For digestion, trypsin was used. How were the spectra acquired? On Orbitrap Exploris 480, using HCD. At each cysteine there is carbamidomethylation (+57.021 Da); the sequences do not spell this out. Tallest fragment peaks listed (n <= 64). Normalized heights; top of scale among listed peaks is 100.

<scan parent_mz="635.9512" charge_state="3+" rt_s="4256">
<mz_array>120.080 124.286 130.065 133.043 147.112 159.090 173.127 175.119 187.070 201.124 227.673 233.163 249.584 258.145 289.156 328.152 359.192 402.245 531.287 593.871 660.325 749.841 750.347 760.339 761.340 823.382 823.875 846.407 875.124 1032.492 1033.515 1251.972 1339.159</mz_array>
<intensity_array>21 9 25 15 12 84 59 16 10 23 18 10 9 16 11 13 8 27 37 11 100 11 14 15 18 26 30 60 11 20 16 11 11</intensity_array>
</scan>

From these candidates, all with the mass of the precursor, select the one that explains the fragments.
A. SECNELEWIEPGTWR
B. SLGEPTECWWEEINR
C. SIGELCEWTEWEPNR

SLGEPTECWWEEINR, option B.

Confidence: 99%
Annotation: immonium C(cam) at 133.043 | immonium W at 159.090 | a_2 at 173.127 | y_1 at 175.119 | int(GE) at 187.070 | b_2 at 201.124 | b_3 at 258.145 | y_2 at 289.156 | int(EPT) at 328.152 | y_3 at 402.245 | y_4 at 531.287 | y_5 at 660.325 | y_11^2 at 760.339 | y_6 at 846.407 | y_7 at 1032.492